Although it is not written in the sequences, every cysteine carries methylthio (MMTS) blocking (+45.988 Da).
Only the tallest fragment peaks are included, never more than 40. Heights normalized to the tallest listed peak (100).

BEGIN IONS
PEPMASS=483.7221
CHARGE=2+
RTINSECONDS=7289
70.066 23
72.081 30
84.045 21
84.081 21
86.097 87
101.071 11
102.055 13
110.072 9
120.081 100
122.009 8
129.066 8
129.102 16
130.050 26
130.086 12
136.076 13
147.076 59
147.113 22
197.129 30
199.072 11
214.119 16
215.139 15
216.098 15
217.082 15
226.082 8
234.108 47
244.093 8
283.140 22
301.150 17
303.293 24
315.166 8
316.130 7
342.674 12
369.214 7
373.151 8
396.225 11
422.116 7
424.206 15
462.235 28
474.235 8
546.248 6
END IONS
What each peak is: 86.097 -> imm L/I, 147.076 -> y1, 234.108 -> y2, 72.081 -> imm V, 130.050 -> y1-NH3, 283.140 -> b3-H2O, 84.045 -> imm Q-NH3, 301.150 -> b3, 214.119 -> b2, 216.098 -> y2-H2O, 217.082 -> y2-NH3, 101.071 -> imm Q, 396.225 -> b4-H2O, 315.166 -> int. NSI, 129.066 -> y1-H2O, 422.116 -> y4-H2O
Putative peptide: VNSILGCSQ - 0.98
Error: -1.4 ppm
Bonds covered: 4 of 8
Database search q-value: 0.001
Residues the ladder does not order: V1-N2, I4-C7

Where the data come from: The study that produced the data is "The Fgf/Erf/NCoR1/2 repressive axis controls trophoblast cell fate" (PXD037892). The sample analysed here came from Mus musculus. The study asks how Fgf/Erk signalling inhibition in mouse trophoblast stem cells turns the repressor Erf into a partner of the NCoR1/2 co-repressor complex to drive differentiation. Flag-tagged Erf or Tbl1x was pulled down from nuclear extracts of PD0325901-treated cells and interactors were identified by mass spectrometry. These two runs are Tbl1x-3xFlag pull-downs after PD treatment. Proteins were subjected to digestion with trypsin. These are HCD spectra.